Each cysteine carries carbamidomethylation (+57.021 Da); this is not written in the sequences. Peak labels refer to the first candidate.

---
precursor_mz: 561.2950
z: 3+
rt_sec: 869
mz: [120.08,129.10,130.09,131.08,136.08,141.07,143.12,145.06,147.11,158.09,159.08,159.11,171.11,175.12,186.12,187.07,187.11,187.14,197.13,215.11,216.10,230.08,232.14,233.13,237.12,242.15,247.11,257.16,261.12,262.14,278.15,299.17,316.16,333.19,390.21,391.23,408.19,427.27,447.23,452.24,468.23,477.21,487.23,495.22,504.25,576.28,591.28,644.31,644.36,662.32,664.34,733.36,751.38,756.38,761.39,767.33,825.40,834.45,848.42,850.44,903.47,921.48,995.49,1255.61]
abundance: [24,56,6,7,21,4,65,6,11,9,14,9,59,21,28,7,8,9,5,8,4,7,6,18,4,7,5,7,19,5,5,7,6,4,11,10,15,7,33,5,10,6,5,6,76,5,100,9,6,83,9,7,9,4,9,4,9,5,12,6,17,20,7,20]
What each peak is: 591.28: y7, 662.32: y8, 504.25: y6, 143.12: a2, 171.11: b2, 447.23: y5, 186.12: GK internal, 120.08: imm F, 175.12: y1, 136.08: imm Y, 1255.61: y13, 921.48: b9, 261.12: PY internal, 233.13: PY-CO internal, 903.47: b9-H2O, 408.19: PYF internal, 159.08: AS internal, 848.42: y10, 390.21: y4, 761.39: y9, 159.11: SV-CO internal, 644.31: y8-H2O, 158.09: y1-NH3, 215.11: y2-NH3, 187.11: SV internal, 131.08: AS-CO internal, 427.27: b5, 995.49: y11, 299.17: b4, 257.16: AGK internal, 242.15: b3, 232.14: y2, 316.16: y3-NH3, 495.22: PYFS internal, 145.06: SG internal, 452.24: b9-H2O 2+, 487.23: y6-NH3, 834.45: b8, 216.10: ASG internal, 141.07: AS-H2O internal, 756.38: y16 2+, 333.19: y3
Interpretation: VAAGKPYFSVASGGGTGR
Match confidence: 99%
Formula: C74H116N22O23; Calculated monoisotopic mass: 1680.8584 Da; Error: +2.9 ppm; Share of listed intensity explained: 80%; Backbone bonds with an ion: 15 of 17; Observed mass: 1680.863 Da; Order taken from the database: V1-A2, P6-Y7

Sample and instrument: Protease for the digest: trypsin. Instrument used: Q Exactive. Fragmentation used: HCD.